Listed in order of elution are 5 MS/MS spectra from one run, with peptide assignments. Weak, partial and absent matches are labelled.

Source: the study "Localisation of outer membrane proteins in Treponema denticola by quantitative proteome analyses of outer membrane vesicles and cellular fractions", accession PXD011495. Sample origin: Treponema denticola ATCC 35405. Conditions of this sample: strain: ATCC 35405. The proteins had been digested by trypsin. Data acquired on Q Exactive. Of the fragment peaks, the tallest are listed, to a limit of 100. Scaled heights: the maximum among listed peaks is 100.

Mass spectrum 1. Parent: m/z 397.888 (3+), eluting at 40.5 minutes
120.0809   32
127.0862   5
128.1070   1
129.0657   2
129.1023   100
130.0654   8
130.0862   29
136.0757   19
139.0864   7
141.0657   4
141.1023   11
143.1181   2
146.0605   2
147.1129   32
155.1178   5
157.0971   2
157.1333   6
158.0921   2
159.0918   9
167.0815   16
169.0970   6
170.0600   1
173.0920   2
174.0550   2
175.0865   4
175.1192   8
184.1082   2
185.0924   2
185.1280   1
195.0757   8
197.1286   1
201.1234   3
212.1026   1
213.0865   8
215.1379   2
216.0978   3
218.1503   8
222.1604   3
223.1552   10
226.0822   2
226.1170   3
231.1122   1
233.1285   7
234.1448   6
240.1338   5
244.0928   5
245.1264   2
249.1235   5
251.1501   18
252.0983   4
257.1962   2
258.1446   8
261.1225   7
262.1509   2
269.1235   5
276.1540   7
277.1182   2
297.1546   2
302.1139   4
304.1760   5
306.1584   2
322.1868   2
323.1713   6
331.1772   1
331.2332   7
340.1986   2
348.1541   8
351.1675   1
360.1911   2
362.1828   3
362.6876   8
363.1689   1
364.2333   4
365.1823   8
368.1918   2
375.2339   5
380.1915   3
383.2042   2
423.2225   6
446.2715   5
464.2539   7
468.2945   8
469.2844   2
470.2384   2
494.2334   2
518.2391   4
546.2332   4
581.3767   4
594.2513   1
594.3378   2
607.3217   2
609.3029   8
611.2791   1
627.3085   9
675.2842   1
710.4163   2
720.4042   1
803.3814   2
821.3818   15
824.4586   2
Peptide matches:
* [+26.0157]-QGGVNELHLAK (leaning, 70%)
* another sequence or form (doubtful, 30%)
Fragment annotation: [(127.0862, "a1"), (129.1023, "y1-H2O"), (130.0862, "y1-NH3"), (147.1129, "y1"), (184.1082, "a2"), (195.0757, "b2-NH3"), (201.1234, "y2-NH3"), (212.1026, "b2"), (218.1503, "y2"), (252.0983, "b3-NH3"), (269.1235, "b3"), (331.2332, "y3"), (340.1986, "a4"), (351.1675, "b4-NH3"), (368.1918, "b4"), (468.2945, "y4"), (581.3767, "y5"), (594.2513, "b6-NH3"), (611.2791, "b6"), (710.4163, "y6"), (824.4586, "y7")]

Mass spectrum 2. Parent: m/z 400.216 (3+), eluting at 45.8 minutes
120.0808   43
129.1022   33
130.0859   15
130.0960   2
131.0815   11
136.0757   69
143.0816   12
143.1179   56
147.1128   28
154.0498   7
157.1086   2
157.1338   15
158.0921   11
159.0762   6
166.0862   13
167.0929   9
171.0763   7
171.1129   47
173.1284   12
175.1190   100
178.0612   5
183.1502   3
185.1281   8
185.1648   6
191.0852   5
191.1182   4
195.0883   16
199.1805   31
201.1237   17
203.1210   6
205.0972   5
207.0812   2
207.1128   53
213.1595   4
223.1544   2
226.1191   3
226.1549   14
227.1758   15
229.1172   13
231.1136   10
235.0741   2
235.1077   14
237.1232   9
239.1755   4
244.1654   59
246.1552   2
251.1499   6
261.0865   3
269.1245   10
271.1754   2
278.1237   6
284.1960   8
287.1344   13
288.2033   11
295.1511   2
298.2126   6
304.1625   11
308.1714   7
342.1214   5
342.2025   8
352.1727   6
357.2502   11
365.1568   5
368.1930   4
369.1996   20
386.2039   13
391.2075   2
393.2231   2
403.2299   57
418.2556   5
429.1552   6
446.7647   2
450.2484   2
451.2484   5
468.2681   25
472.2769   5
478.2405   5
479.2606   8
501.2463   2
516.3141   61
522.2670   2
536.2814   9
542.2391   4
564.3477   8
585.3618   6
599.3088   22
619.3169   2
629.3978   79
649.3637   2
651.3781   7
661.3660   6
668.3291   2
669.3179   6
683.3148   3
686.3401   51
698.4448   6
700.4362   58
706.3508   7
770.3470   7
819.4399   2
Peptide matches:
* ASM[+15.9949]GHLIDLPK via the M+1 peak (fairly confident, 90%)
Monoisotopic mass: 1196.6223 Da
Fragment annotation: [(129.1022, "y1-H2O"), (130.0859, "y1-NH3"), (131.0815, "a2"), (147.1128, "y1"), (159.0762, "b2"), (226.1549, "y2-H2O"), (244.1654, "y2"), (357.2502, "y3"), (418.2556, "y7^2"), (446.7647, "y8^2"), (472.2769, "y4"), (585.3618, "y5"), (698.4448, "y6")]

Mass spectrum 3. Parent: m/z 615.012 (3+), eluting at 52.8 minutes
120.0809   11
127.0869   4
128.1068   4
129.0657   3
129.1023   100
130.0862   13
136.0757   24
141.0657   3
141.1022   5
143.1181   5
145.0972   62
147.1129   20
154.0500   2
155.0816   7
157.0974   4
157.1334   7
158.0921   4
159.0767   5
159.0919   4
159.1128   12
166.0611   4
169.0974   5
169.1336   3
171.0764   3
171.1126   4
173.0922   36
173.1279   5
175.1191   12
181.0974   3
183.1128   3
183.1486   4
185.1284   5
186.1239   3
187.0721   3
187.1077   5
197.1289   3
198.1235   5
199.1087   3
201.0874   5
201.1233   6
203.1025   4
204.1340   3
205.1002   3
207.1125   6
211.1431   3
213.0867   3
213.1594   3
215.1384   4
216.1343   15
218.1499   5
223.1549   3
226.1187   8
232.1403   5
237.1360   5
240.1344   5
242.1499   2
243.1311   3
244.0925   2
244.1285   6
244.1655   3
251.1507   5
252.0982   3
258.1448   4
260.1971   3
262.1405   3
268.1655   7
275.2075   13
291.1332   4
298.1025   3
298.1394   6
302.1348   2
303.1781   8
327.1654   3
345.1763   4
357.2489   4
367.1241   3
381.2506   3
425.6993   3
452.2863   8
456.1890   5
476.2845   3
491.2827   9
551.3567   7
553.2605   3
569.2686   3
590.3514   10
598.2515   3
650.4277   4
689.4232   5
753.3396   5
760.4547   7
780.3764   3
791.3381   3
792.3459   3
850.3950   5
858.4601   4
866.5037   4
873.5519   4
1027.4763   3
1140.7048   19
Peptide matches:
* TAEN[+0.9840]ASKPGLLAVVTDKK (fairly confident, 85%)
* TAENASKPGLLAVVTDKK via the M+1 peak (doubtful, 5%)
Either deamidation, or the instrument picked a heavier isotope.
Monoisotopic mass: 1842.0098 Da
Fragment annotation (best match): [(129.1023, "y1-H2O"), (130.0862, "y1-NH3"), (145.0972, "a2"), (147.1129, "y1"), (155.0816, "b2-H2O"), (173.0922, "b2"), (187.1077, "y3-NH3^2"), (268.1655, "int(PGL)"), (275.2075, "y2"), (302.1348, "b3"), (327.1654, "int(TDK-H2O)"), (345.1763, "int(TDK)"), (381.2506, "int(PGLL)"), (452.2863, "int(PGLLA)"), (491.2827, "y4"), (551.3567, "int(PGLLAV)"), (590.3514, "y5"), (689.4232, "y6"), (760.4547, "y7"), (1140.7048, "y11")]

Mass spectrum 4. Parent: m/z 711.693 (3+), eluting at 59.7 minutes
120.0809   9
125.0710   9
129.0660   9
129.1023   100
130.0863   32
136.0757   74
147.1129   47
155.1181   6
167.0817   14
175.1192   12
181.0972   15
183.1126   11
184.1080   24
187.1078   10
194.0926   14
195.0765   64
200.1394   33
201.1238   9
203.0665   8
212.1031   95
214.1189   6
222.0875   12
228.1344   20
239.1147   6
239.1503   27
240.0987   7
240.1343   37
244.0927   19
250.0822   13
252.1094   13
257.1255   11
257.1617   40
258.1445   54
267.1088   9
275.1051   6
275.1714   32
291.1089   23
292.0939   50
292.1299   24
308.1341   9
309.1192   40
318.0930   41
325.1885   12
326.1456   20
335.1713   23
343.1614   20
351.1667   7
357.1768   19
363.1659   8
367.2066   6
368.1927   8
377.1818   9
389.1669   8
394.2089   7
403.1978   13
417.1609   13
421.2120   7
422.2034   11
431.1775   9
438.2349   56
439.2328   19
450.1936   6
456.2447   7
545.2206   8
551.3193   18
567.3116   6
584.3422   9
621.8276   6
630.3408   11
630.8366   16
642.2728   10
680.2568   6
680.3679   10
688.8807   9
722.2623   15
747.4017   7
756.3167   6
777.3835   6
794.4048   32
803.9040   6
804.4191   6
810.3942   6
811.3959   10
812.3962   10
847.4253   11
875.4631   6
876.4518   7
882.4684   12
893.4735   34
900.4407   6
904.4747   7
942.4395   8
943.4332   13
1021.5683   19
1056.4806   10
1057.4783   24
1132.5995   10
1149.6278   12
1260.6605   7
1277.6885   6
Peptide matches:
* NPNLSDDVQQKVNEIYQK via the M+1 peak (confident, 99%)
Monoisotopic mass: 2131.0546 Da
Fragment annotation: [(129.1023, "y1-H2O"), (130.0863, "y1-NH3"), (136.0757, "immonium Y"), (147.1129, "y1"), (183.1126, "int(LS-H2O)"), (184.1080, "a2"), (194.0926, "b2-H2O"), (195.0765, "b2-NH3"), (200.1394, "int(NL-CO)"), (201.1238, "int(LS)"), (203.0665, "int(SD)"), (212.1031, "b2"), (214.1189, "int(VN)"), (228.1344, "int(NL)"), (244.0927, "int(NE)"), (257.1255, "int(QQ)"), (257.1617, "y2-H2O"), (258.1445, "y2-NH3"), (275.1714, "y2"), (292.1299, "int(YQ)"), (308.1341, "b3-H2O"), (309.1192, "b3-NH3"), (318.0930, "int(SDD)"), (325.1885, "int(PNL)"), (326.1456, "b3"), (343.1614, "int(DVQ)"), (357.1768, "int(NEI)"), (417.1609, "int(SDDV)"), (422.2034, "b4-NH3"), (431.1775, "int(LSDD)"), (438.2349, "y3"), (439.2328, "b4"), (456.2447, "int(VNEI)"), (551.3193, "y4"), (630.3408, "y10-H2O^2"), (630.8366, "y10-NH3^2"), (642.2728, "int(PNLSDD)"), (680.3679, "y5"), (688.8807, "y11^2"), (756.3167, "b7"), (777.3835, "y6-NH3"), (794.4048, "y6"), (803.9040, "y13^2"), (847.4253, "y14^2"), (875.4631, "y7-H2O"), (876.4518, "y7-NH3"), (893.4735, "y7"), (1021.5683, "y8"), (1132.5995, "y9-NH3"), (1149.6278, "y9"), (1260.6605, "y10-NH3"), (1277.6885, "y10")]

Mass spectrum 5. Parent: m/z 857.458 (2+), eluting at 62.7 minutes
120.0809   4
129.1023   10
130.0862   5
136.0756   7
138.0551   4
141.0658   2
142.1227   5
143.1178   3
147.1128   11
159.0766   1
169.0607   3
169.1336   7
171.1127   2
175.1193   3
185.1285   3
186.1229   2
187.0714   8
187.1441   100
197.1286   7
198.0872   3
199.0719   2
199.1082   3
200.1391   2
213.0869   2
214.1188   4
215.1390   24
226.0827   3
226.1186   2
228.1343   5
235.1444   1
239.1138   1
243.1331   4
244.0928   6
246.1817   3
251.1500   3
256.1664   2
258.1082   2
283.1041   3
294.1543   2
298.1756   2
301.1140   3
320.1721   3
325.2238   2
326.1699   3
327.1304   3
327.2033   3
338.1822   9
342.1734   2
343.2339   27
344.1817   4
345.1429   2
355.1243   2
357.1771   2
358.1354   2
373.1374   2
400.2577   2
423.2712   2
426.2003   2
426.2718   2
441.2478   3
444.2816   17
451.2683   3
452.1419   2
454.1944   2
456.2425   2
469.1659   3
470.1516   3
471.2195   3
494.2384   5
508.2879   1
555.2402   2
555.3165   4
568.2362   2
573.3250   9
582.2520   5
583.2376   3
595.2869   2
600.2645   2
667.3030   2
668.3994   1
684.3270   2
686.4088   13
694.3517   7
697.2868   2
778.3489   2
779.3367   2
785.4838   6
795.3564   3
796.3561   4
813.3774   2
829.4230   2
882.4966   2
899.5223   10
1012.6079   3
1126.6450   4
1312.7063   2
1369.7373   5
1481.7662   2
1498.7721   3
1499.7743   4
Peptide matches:
* TIEGGENLNVIETPVK via the M+1 peak (confident, 99%)
Monoisotopic mass: 1711.8992 Da
Fragment annotation: [(129.1023, "y1-H2O"), (130.0862, "y1-NH3"), (147.1128, "y1"), (159.0766, "int(EG-CO)"), (169.0607, "int(EG-H2O)"), (171.1127, "int(TP-CO)"), (186.1229, "int(NV-CO)"), (187.0714, "int(EG)"), (187.1441, "a2"), (197.1286, "b2-H2O"), (199.1082, "int(TP)"), (200.1391, "int(NL-CO)"), (214.1188, "int(NV)"), (215.1390, "b2"), (226.0827, "int(EN-H2O)"), (228.1343, "int(NL)"), (243.1331, "int(IE)"), (244.0928, "int(EN)"), (246.1817, "y2"), (283.1041, "int(GEN-H2O)"), (298.1756, "int(TPV)"), (301.1140, "int(GEN)"), (325.2238, "y3-H2O"), (326.1699, "b3-H2O"), (327.2033, "int(LNV)"), (343.2339, "y3"), (344.1817, "b3"), (357.1771, "int(ENL)"), (358.1354, "int(GGEN)"), (373.1374, "int(EGGE)"), (426.2718, "y4-H2O"), (441.2478, "int(NLNV)"), (444.2816, "y4"), (456.2425, "int(NVIE)"), (471.2195, "int(ENLN)"), (555.3165, "y5-H2O"), (573.3250, "y5"), (668.3994, "y6-H2O"), (686.4088, "y6"), (785.4838, "y7"), (882.4966, "y8-NH3"), (899.5223, "y8"), (1012.6079, "y9"), (1126.6450, "y10"), (1312.7063, "y12"), (1369.7373, "y13"), (1498.7721, "y14"), (1499.7743, "y14 iso1")]